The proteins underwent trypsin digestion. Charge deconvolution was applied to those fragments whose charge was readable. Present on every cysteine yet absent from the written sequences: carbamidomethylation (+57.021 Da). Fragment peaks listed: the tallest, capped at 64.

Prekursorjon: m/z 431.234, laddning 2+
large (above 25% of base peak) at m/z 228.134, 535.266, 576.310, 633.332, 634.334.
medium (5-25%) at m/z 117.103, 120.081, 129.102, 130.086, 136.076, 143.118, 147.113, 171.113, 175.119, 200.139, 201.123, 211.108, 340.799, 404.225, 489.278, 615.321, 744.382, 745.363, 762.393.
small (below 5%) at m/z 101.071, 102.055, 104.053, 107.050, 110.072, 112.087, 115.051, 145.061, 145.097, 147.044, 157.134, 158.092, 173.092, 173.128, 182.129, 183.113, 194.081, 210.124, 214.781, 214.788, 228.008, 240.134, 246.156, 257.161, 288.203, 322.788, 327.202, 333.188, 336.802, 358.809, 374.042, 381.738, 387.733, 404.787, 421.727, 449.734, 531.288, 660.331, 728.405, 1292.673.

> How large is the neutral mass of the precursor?
It is 860.453 Da, since (m/z − 1.00728) × 2 gives that value.

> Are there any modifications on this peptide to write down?
No, there is none to report.

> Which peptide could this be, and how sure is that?
VQVMASAR (confident)

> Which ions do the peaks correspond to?
101.071 immonium Q, 104.053 immonium M, 112.087 immonium R-17, 158.092 y1-17, 175.119 y1, 200.139 a2, 210.124 b2-18, 211.108 b2-17, 228.134 b2, 246.156 y2, 327.202 b3, 333.188 y3, 404.225 y4, 535.266 y5, 634.334 y6, 744.382 y7-18, 745.363 y7-17, 762.393 y7

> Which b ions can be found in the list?
b2 and b3.

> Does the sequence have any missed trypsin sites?
No missed cleavages.